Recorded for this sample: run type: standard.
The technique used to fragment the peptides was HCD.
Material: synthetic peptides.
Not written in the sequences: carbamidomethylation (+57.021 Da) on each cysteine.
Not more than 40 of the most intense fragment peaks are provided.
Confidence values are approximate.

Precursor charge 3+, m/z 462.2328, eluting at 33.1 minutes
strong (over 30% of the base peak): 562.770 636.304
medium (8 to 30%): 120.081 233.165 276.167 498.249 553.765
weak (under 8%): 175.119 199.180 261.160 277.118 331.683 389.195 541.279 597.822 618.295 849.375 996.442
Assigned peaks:
Imm-F	120.081
y1	175.119
a2	233.165
b2	261.160
y2	276.167
int(FE)	277.118
y5(2+)	331.683
y6(2+)	389.195
y8(2+)	498.249
y9-H2O(2+)	553.765
y9(2+)	562.770
y10(2+)	636.304
Best match: LFEAFDRTETR - 99%
Mods: none
Mass error: -1.2 ppm
Stretches of unproven order: A4-F5, R7-E9